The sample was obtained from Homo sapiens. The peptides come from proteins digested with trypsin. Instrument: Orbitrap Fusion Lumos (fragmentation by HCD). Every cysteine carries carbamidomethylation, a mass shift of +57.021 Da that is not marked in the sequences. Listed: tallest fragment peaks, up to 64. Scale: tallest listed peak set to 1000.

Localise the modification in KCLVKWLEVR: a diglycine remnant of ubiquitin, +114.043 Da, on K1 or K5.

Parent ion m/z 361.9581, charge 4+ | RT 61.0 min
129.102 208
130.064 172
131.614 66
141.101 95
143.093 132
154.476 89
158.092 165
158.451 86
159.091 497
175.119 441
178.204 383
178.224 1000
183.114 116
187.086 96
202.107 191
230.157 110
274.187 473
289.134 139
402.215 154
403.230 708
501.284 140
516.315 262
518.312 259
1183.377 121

On the basis of b2 at 289.134, b3 at 402.215 and b4 at 501.284, the site that fits is K5, not K1. With the modification at K5, the peptide reads KCLVK(gg)WLEVR.

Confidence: very strong
Annotation: 175.119 = y1 | 274.187 = y2 | 403.230 = y3 | 516.315 = y4 | 289.134 = b2 | 402.215 = b3 | 501.284 = b4 | 158.092 = y1-NH3 | 159.091 = imm(W)